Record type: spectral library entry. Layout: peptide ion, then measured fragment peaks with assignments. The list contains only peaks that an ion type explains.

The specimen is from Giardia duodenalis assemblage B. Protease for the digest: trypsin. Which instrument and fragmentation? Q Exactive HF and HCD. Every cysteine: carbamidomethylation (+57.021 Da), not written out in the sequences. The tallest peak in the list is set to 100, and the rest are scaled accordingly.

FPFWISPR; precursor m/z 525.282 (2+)
(86.097,100) imm. L/I,
(112.088,2) imm. R-NH3,
(120.081,97) imm. F,
(159.091,10) imm. W,
(173.128,7) internal-IS-CO,
(175.119,17) y1,
(185.092,4) internal-SP,
(201.123,14) internal-IS,
(217.134,72) a2,
(245.129,57) b2,
(255.146,9) y2-NH3,
(272.172,10) y2,
(306.160,4) internal-FW-CO,
(321.173,3) y5-NH3²⁺,
(334.154,5) internal-FW,
(359.205,23) y3,
(392.196,8) b3,
(403.221,5) y6²⁺,
(431.205,7) internal-PFW,
(451.744,16) y7²⁺,
(472.289,41) y4,
(578.273,3) b4,
(658.367,69) y5,
(805.433,52) y6,
(902.484,10) y7
Conf.: 99%

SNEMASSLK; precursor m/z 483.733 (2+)
(84.045,43) imm. E-H2O,
(84.082,51) imm. K-NH3,
(86.097,100) imm. L/I,
(87.056,17) imm. N,
(102.055,28) imm. E,
(104.053,25) imm. M,
(129.102,94) y1-H2O,
(130.087,30) y1-NH3,
(147.113,57) y1,
(174.086,13) a2,
(185.056,37) b2-NH3,
(202.082,79) b2,
(260.196,10) y2,
(314.097,36) b3-NH3,
(331.125,18) b3,
(347.229,16) y3,
(434.262,26) y4,
(505.297,82) y5,
(636.338,44) y6,
(765.380,41) y7
Conf.: 99%